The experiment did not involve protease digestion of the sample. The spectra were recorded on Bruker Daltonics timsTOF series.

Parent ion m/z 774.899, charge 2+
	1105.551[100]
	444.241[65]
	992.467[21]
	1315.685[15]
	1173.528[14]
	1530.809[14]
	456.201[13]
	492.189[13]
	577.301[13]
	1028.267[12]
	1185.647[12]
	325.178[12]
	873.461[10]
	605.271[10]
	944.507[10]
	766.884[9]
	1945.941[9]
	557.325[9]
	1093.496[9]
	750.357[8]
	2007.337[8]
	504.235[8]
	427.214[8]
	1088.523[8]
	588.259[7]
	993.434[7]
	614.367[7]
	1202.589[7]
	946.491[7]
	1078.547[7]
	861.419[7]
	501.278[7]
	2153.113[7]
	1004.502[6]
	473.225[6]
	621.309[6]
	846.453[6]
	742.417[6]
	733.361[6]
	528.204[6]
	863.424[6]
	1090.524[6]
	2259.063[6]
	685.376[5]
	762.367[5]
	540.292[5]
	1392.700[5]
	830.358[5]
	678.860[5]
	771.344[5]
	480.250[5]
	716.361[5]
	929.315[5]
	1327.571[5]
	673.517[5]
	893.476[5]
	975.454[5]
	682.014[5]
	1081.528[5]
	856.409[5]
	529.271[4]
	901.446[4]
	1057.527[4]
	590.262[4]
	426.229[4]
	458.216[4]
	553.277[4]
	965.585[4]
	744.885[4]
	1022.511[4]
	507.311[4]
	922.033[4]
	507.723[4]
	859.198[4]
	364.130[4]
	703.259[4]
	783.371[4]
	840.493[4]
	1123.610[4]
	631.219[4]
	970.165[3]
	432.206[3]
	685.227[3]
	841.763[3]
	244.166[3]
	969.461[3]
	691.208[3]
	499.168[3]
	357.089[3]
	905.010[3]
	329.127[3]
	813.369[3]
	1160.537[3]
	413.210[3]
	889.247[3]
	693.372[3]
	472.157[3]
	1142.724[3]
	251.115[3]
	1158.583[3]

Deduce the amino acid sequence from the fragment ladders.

Taking the precursor at m/z 774.899 with its charge of 2+, we get a neutral mass of 1547.783 Da.

y series, read from the C-terminus, beginning at water plus a proton (19.018):
y ion 444.241: +425.223 = a gap that this step does not resolve
y ion 557.325: +113.084 = L/I
y ion 944.507: +387.182 = a gap that this step does not resolve
y ion 1185.647: +241.140 = maybe L/I + Q; order not shown
Intact peptide (MH+) less the final y ion: 363.14 = a gap that this step does not resolve

From the N-terminus, the b series, with one proton (1.007) as its origin:
b ion 364.130: +363.123 = a gap that this step does not resolve
b ion 492.189: +128.059 = Q
b ion 605.271: +113.082 = L/I
b ion 733.361: +128.090 = K
b ion 861.419: +128.058 = Q
b ion 992.467: +131.048 = M
b ion 1105.551: +113.084 = L/I
b ion 1202.589: +97.038 = P
b ion 1315.685: +113.096 = L/I
Beyond the last b ion, up to the whole peptide (MH+, less water): 215.10 = maybe N + T, or Q + S; order not shown

Reading, N- to C-terminus: <gap 363.123>QLKQMLPL<gap 215.10> (unresolved stretches are given as masses). Mass does not tell L from I, so L stands for either.

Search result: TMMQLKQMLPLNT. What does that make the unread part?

363.123 Da is TMM, whose residues add up to 363.129.
215.10 Da is NT, whose residues add up to 215.091.
Whole peptide: calculated 1547.787 Da, measured 1547.783.

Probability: 99%
Fragment annotation: [(325.178, "PLN internal"), (364.130, "b3"), (426.229, "y4-H2O"), (427.214, "y4-NH3"), (444.241, "y4"), (492.189, "b4"), (501.278, "MQLK internal"), (540.292, "y5-NH3"), (553.277, "b9++"), (557.325, "y5"), (588.259, "b5-NH3"), (605.271, "b5"), (733.361, "b6"), (861.419, "b7"), (944.507, "y8"), (975.454, "b8-NH3"), (992.467, "b8"), (1088.523, "b9-NH3"), (1105.551, "b9"), (1185.647, "y10"), (1202.589, "b10"), (1315.685, "b11")]